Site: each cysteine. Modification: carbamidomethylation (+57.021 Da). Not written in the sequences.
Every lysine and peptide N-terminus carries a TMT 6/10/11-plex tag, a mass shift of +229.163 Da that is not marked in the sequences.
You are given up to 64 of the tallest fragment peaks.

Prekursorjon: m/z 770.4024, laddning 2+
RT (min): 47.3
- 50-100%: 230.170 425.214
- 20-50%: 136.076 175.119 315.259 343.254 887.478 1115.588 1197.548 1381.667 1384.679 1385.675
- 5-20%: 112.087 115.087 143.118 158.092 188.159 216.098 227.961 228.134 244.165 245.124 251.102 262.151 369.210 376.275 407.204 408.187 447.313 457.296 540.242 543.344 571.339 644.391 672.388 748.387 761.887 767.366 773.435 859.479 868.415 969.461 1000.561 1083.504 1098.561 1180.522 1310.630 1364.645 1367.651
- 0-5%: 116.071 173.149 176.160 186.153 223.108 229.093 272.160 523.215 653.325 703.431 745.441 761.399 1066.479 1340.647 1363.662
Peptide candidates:
  INNTTNLDYSR	99%
Mods: only the fixed ones | Elemental formula: C62[13C]4H107N18[15N]O23 | Calculated monoisotopic mass: 1538.7892 Da | Backbone bonds with an ion: 10 of 10 | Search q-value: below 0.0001
Peak assignments: imm R-NH3 = 112.087; imm Y = 136.076; y1-NH3 = 158.092; y1 = 175.119; NT internal = 216.098; YS-CO internal = 223.108; NL internal = 228.134; NN internal = 229.093; whole tag = 230.170; y2-NH3 = 245.124; YS internal = 251.102; y2 = 262.151; a1 = 315.259; b1 = 343.254; y3-H2O = 407.204; y3-NH3 = 408.187; y3 = 425.214; b2 = 457.296; y4-NH3 = 523.215; y4 = 540.242; a3 = 543.344; b3 = 571.339; a4 = 644.391; y5 = 653.325; b4 = 672.388; a5 = 745.441; p-H2O++ = 761.399; p-NH3++ = 761.887; y6 = 767.366; b5 = 773.435; a6 = 859.479; y7 = 868.415; b6 = 887.478; y8 = 969.461; b7 = 1000.561; y9-NH3 = 1066.479; y9 = 1083.504; b8-NH3 = 1098.561; b8 = 1115.588; y10-NH3 = 1180.522; y10 = 1197.548

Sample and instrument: Source organism: Drosophila melanogaster. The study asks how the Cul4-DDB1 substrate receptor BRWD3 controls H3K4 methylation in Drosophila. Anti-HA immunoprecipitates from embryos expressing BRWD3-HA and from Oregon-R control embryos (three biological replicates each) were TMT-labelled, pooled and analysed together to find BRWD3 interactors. The sample: material: embryos; time: 18-24 h after egg laying; extract: anti-HA immunoprecipitation; mixed conditions: BRWD3-HA IP and Oregon-R control IP, 3 replicates each. Proteins were proteolysed with trypsin. Instrument: Orbitrap Fusion, HCD.